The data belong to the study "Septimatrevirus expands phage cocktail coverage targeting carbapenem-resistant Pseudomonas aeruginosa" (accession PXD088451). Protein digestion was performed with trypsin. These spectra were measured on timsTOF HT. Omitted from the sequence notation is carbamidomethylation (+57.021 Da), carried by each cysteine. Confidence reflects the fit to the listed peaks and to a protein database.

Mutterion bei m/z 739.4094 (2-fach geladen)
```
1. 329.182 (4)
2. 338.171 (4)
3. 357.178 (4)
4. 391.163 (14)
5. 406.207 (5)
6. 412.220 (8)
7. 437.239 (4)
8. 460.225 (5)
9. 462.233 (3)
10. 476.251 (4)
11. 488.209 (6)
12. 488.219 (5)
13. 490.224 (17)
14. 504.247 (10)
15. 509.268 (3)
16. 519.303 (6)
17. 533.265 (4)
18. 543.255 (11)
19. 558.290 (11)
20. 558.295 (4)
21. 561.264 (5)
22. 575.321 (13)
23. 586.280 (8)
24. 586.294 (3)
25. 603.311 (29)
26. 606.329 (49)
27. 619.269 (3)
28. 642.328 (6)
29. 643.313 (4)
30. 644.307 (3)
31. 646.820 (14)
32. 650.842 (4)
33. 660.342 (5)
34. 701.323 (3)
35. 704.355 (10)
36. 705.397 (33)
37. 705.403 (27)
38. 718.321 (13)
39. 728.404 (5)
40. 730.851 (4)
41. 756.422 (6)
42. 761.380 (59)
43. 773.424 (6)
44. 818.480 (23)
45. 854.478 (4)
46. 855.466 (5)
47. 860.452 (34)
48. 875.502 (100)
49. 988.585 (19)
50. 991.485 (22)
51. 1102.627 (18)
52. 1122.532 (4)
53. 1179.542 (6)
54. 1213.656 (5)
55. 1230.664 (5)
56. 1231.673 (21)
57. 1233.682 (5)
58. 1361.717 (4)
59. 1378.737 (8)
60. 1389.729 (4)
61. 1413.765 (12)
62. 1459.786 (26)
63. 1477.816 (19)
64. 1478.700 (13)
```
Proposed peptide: VFENLGLVSLQMK - 99%
Elemental formula: C67H112N16O19S
Error: +2.2 ppm
Matched intensity: 55%
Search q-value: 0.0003
Precursor neutral mass: 1476.804 Da
Peak assignments: [(329.182, "int. SLQ"), (391.163, "int. FEN"), (406.207, "y3"), (460.225, "int. SLQM"), (462.233, "a4"), (490.224, "b4"), (504.247, "int. FENL"), (519.303, "y4"), (575.321, "a5"), (586.294, "b5-NH3"), (603.311, "b5"), (606.329, "y5"), (642.328, "b6-H2O"), (643.313, "b6-NH3"), (660.342, "b6"), (705.397, "y6"), (773.424, "b7"), (818.480, "y7"), (854.478, "b8-H2O"), (855.466, "b8-NH3"), (875.502, "y8"), (988.585, "y9"), (1102.627, "y10"), (1213.656, "y11-H2O"), (1231.673, "y11"), (1361.717, "y12-NH3"), (1378.737, "y12"), (1477.816, "parent")]
Another precursor seems to contribute: GELGMMVGTLEEGR [z=2] - b4 357.178, b5 488.219, y6 704.355, b7 718.321, y7 761.380, y8 860.452, y9 991.485, y10 1122.532, y11 1179.542